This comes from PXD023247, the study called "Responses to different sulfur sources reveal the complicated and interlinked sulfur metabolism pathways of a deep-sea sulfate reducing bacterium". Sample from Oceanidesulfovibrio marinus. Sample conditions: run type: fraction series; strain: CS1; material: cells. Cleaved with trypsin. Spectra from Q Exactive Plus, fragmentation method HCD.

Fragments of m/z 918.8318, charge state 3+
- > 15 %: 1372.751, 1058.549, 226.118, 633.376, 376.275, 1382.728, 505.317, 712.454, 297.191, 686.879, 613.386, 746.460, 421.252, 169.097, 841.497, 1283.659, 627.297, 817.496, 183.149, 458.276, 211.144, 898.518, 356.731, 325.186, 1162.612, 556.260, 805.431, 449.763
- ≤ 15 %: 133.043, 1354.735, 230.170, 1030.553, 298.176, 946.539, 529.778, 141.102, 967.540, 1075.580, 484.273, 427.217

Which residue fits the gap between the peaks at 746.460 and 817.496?
For a gap of 71.036, the match is alanine (A), with residue mass 71.037.

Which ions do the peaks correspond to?
y_1 +K(+229.16) (376.28) | y_2 +E (505.32) | y_3 +Q (633.38) | y_4 +I (746.46) | y_5 +A (817.50) | y_6 +E (946.54) | y_7 +E (1075.58) | y_8 +S (1162.61) | y_10 +PL (1372.75) | y_10^2 (686.88) | b_5 (613.39) | b_6 +V (712.45) | b_7 +E (841.50) | b_8 +G (898.52) | b_9 +C(+57.02) (1058.55) | b_12 +PAG (1283.66) | b_13 +V (1382.73) | y_7-NH3^2 (529.78) | y_10-H2O (1354.74) | a_9 (1030.55) | internal PA-CO (141.10) | internal PA (169.10) | internal PL-CO (183.15) | internal PL (211.14) | internal PAG (226.12) | internal PLS (298.18) | internal PAGV (325.19) | internal PLSE (427.22) | internal PLSEE (556.26) | internal PLSEEA (627.30) | imm C(cam) (133.04) | intact tag (230.17)

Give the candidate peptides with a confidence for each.
1) (+229.16)-GLGGVVEGC(+57.02)PAGVPLSEEAIQEK(+229.16) (secure)

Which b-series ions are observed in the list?
b5, b6, b7, b8, b9, b12 and b13.

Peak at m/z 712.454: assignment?
Identity of m/z 712.454: b_6 - the first 6 residues (GLGGVV), charge 1+.

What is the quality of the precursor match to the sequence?
The theoretical m/z is 918.8298, which gives an error of +2.2 ppm.

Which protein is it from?
Chorismate synthase (aroC, A0ABX6NEE7), residues 22 to 44.